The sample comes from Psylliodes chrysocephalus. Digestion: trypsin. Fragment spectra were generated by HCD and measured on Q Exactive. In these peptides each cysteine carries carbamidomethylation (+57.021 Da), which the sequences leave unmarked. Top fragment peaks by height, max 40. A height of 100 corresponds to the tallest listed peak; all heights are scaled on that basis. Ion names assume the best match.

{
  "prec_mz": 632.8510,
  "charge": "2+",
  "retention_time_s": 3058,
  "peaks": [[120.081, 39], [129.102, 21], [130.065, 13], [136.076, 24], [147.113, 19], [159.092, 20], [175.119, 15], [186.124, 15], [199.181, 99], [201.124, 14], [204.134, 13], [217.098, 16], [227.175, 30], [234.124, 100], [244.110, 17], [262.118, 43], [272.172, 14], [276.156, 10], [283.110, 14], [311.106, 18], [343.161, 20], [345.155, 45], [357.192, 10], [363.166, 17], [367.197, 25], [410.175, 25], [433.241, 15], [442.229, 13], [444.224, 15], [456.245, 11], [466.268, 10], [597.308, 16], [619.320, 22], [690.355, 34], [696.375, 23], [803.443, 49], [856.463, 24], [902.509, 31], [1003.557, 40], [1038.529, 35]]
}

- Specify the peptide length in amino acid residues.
  Length: 11 residues.

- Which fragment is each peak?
  - a2, 199.181
- y9, 1038.529
- b2, 227.175
- y3, 367.197
- Y immonium, 136.076
- y6, 696.375
- y1-H2O, 129.102
- internal IND, 343.161
- y1, 147.113
- y5, 597.308
- y2-H2O, 186.124
- y2, 204.134
- internal NDIV, 442.229
- b4, 456.245
- y4, 466.268

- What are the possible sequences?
  IINDIVMVYGK
Confidence: 0.99
Probably co-isolated: NFTVLAWNATK, charge 2, m/z 632.84; its peaks: b2 262.118, b3 363.166, y4 433.241, y5 619.320, y6 690.355, y7 803.443, y8 902.509, y9 1003.557